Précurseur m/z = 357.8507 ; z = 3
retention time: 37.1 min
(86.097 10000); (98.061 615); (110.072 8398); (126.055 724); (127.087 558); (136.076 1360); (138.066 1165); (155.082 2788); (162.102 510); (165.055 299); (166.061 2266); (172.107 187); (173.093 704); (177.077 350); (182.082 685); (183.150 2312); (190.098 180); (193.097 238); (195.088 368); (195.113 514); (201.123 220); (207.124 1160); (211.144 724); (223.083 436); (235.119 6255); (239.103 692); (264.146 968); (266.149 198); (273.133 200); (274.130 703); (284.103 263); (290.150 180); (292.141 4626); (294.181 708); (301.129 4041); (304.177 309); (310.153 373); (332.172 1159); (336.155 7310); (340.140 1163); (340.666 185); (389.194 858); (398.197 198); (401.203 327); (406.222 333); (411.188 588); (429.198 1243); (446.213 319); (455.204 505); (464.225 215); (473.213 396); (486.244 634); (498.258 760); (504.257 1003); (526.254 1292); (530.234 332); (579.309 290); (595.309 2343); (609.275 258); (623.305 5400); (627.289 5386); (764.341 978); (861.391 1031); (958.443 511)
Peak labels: 182.082 y1 +Y | 239.103 y2 +G | 336.155 y3 +P | 473.213 y4 +H | 530.234 y5 +G | 627.289 y6 +P | 764.341 y7 +H | 861.391 y8 +P | 958.443 y9 +P | 211.144 b2 +LP | 455.204 y4-H2O | 183.150 a2 | 127.087 PG-CO internal | 155.082 PG internal | 195.088 GH internal | 195.113 PP internal | 207.124 PH-CO internal | 235.119 PH internal | 292.141 HPG internal | 332.172 PPH internal | 389.194 PHPG internal | 429.198 HPGH internal | 446.213 PGHPG internal | 486.244 PPHPG internal | 526.254 PHPGH internal | 623.305 PPHPGH internal | 86.097 L/I immonium | 110.072 H immonium | 136.076 Y immonium
Proposed peptides:
1. LPPHPGHPGY	99%
Precursor error: +0.5 ppm | Matched intensity: 74% | Bonds covered: 9 of 9 | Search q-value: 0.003 | Precursor neutral mass: 1070.530 Da

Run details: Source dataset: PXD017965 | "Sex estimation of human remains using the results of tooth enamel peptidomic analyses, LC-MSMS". The specimen is from Homo sapiens. The peptides were analyzed without enzymatic digestion. Recorded on Q Exactive.